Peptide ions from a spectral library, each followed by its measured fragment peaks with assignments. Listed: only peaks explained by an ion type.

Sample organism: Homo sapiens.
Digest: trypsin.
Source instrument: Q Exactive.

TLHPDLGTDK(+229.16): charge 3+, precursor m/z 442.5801
(110.07,999) [H immonium]
(111.07,116) [H immonium isotope]
(185.09,82) [internal PD-CO]
(187.14,300) [a2]
(207.12,23) [internal HP-CO]
(213.09,239) [internal PD]
(223.16,29) [internal LH-CO]
(230.17,420) [whole tag]
(235.12,164) [internal HP]
(251.15,98) [internal LH]
(334.19,98) [b3-H2O]
(350.15,111) [internal HPD]
(352.20,340) [b3]
(463.23,37) [internal LHPD]
(473.29,30) [y2-H2O]
(491.30,482) [y2]
(546.27,18) [b5-H2O]
(564.28,149) [b5]
(592.35,53) [y3]
(631.36,246) [y4-H2O]
(649.37,29) [y4]
(734.38,17) [b7]
(744.44,71) [y5-H2O]
(859.47,55) [y6-H2O]
(956.52,24) [y7-H2O]
Assignment confidence: high